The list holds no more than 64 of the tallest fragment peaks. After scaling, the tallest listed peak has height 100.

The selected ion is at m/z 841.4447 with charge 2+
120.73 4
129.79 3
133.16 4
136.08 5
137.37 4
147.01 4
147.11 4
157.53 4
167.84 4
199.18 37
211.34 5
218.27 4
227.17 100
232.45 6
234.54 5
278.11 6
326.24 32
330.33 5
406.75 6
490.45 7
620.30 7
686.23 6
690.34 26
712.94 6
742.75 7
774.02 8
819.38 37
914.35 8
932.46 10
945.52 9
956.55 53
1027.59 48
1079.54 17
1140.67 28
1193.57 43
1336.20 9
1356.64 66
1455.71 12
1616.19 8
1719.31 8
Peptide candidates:
1. ILVYNFLENNSLDK, 99%
Mods: none | Chemical formula: C77H120N18O24 | Precursor error: +1.5 ppm | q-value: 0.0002 | Order not shown by the fragments: N9-D13
Peak identities:
  136.08 immonium Y
  147.11 y1
  199.18 a2
  227.17 b2
  278.11 internal YN
  326.24 b3
  690.34 y6
  819.38 y7
  932.46 y8
  1079.54 y9
  1193.57 y10
  1356.64 y11
  1455.71 y12

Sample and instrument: The material is from Arabidopsis thaliana. Conditions of this sample: strain: Col-0; extract: anti-YFP co-immunoprecipitate. Peptides were generated by digestion with trypsin. Tandem mass spectra were obtained on Q Exactive. Charge deconvolution was applied to those fragments whose charge was readable.